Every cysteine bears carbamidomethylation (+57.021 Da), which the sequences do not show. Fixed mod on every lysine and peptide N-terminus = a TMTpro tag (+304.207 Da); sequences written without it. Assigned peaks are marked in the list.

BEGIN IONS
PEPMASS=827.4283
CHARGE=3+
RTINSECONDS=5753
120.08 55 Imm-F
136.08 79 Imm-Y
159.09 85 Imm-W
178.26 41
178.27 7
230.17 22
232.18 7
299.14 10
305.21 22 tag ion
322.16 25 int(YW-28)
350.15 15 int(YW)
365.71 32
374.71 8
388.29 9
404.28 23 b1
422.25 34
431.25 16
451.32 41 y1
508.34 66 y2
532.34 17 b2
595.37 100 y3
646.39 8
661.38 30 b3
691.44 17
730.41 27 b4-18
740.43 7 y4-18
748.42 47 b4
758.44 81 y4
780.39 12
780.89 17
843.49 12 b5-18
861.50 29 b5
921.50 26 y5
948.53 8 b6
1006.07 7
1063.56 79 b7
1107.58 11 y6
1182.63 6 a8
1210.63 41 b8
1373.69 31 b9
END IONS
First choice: VQESISDFYWYYSGK - 0.99
Precursor error: +3.0 ppm
Bonds covered: 14 of 14
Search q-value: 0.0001
Measured neutral mass: 2479.263 Da
Order taken from the database: none

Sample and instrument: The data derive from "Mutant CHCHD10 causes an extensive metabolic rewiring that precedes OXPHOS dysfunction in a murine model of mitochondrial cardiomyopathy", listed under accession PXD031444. Origin (species): Mus musculus. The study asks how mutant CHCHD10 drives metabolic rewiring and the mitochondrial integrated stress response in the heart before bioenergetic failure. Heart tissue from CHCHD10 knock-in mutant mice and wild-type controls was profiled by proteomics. Experimental condition: material: heart. Digestion protease: trypsin. Setup: Orbitrap Fusion Lumos, HCD.